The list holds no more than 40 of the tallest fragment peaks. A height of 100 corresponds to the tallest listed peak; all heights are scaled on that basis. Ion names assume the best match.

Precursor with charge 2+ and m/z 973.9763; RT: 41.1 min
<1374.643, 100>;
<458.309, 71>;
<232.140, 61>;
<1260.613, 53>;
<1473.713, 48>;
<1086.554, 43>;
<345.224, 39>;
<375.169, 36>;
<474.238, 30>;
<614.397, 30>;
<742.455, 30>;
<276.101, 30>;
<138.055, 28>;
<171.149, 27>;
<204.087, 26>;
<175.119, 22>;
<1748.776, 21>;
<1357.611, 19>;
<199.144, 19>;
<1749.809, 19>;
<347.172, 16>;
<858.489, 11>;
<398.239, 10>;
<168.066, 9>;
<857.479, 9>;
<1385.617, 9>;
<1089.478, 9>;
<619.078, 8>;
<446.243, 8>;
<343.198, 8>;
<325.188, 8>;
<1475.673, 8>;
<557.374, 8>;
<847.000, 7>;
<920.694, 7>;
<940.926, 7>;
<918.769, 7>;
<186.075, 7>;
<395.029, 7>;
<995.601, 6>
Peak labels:
1374.643	y12
458.309	y4
232.140	y2
1260.613	y11
1473.713	y13
1086.554	y10
345.224	y3
375.169	internal VSGM
474.238	b5
614.397	y6
742.455	y7
276.101	internal SGM
171.149	a2
175.119	y1
1357.611	y12-NH3
199.144	b2
398.239	internal QGVL
857.479	y8
446.243	a5
343.198	b4
325.188	b4-H2O
557.374	y5
Best candidate: VVSGMVNC[Propionamide]NDDQGVLLGR
Confidence: 99%
Calculated monoisotopic mass: 1945.9350 Da | Share of listed intensity explained: 77% | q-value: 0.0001 | From protein: Protein-glutamine gamma-glutamyltransferase 2 (TGM2, P21980) | Protein positions: 223-240 | Neutral mass: 1945.938 Da | Residues whose order the peaks leave open: S3-G4, N9-D10

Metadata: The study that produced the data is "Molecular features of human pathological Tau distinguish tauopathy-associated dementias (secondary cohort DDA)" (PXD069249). Derived from Homo sapiens. Pathological Tau was isolated from post-mortem brain tissue of people with different tauopathies to find disease-specific molecular features. This subset compares progressive supranuclear palsy, corticobasal degeneration and Pick's disease in one brain region (Brodmann area 39). Recorded for this sample: material: brain tissue, Brodmann area 39; extract: sarkosyl-insoluble fraction; clinical group: progressive supranuclear palsy. The digest was prepared with trypsin. For these measurements the instrument was Q Exactive HF and fragmentation was done by HCD.